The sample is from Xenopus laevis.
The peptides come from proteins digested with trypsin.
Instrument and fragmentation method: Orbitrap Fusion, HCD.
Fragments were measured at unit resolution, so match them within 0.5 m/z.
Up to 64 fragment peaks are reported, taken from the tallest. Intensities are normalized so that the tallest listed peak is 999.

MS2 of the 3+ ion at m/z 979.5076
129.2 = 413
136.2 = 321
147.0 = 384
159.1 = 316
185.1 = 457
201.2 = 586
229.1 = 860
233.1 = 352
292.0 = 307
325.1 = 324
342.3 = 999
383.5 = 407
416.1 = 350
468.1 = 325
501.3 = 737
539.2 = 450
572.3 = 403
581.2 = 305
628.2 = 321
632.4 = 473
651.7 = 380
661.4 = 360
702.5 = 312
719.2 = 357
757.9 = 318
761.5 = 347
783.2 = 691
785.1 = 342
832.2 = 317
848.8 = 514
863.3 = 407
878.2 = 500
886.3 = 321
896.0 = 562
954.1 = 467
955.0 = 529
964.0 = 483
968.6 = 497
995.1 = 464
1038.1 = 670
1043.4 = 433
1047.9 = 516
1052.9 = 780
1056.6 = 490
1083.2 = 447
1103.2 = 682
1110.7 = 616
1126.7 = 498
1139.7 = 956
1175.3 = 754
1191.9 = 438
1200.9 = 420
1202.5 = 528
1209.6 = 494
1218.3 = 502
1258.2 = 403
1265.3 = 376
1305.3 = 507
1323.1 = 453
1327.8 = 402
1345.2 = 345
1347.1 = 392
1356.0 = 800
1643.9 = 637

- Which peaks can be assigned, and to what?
  342.3 (b3), 1139.7 (y21++), 229.1 (b2), 1175.3 (y22++), 501.3 (y5), 1643.9 (y16), 201.2 (a2), 572.3 (y6), 136.2 (Y immonium)

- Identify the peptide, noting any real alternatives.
  DILVM[Oxidation]ASQYQQPAEKDLSAIFAPLSGK
Certainty: very high, 99%